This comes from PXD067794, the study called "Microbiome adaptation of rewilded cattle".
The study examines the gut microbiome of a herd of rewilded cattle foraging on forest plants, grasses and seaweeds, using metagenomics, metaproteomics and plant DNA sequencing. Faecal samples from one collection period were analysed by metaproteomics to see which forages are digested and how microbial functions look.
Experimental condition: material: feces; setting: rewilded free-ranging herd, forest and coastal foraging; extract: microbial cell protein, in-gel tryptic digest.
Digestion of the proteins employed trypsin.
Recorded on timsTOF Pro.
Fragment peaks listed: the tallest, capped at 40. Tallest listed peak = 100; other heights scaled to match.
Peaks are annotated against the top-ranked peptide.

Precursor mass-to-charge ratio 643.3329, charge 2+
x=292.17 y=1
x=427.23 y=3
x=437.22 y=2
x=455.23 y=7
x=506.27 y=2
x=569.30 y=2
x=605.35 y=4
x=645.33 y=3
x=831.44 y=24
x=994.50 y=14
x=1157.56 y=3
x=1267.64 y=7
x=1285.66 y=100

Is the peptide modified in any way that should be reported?
None to report.

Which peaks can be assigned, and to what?
parent (1285.66) | y(7) (831.44) | y(8) (994.50) | b(3) (455.23) | y(5) (605.35) | y(9) (1157.56) | a(3) (427.23) | y(4) (506.27) | b(3)-H2O (437.22) | b(2) (292.17)

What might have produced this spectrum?
1) KYYPEVPYAR 99%

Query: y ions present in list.
y4, y5, y7, y8 and y9.

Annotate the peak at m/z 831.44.
The ion at m/z 831.44 is y(7), corresponding to the last 7 residues (PEVPYAR), charge 1+.

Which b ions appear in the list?
b2 and b3.

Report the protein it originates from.
Anion exchange protein (SLC4A1, Q9XSW5), residues 835 to 844.